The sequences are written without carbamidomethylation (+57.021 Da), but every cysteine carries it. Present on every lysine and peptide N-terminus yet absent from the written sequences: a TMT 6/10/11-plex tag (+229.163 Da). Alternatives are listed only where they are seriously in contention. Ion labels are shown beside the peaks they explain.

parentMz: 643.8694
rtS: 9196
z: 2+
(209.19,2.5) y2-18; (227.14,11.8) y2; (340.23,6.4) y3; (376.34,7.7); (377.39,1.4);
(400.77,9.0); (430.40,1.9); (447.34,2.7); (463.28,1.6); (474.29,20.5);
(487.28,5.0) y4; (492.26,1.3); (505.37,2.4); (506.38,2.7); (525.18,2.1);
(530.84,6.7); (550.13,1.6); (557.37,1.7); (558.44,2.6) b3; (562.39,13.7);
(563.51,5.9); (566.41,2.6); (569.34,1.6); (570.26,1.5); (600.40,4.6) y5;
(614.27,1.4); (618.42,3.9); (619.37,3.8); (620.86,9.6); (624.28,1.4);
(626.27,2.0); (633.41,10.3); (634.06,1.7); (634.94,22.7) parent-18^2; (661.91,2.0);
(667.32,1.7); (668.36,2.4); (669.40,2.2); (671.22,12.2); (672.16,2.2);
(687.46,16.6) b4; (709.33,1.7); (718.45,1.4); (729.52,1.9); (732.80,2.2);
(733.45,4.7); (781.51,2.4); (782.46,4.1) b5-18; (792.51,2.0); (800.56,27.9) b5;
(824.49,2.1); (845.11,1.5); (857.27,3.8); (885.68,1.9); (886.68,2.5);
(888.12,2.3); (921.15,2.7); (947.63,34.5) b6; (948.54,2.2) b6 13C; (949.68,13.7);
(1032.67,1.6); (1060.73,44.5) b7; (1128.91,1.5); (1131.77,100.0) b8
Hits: {"SLQELFLAH": "99%"}
Elemental formula: C57[13C]4H96N13[15N]O16 | Precursor mass error: +0.7 ppm | Matched intensity: 59% | Protein: Poly [ADP-ribose] polymerase 1 (PARP1, P09874) | Residues: 468-476 | Species: Homo sapiens | Peptide ends: one end was not made by the enzyme | Order taken from the database: S1-Q3

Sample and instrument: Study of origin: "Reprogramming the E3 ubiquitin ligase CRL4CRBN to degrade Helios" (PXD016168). The sample was taken from Homo sapiens. Sample details: run type: fraction series; strain: Jurkat; material: cells; health: T-cell acute lymphoblastic leukemia cell line; time: 4 hours; tmt channels: vehicle (DMSO) x3, ALV1 1 µM, ALV2 1 µM; fraction: 16. The proteins underwent trypsin digestion. Tandem mass spectra were obtained on Orbitrap Fusion Lumos by means of CID fragmentation. Fragment m/z values are accurate only to about 0.5.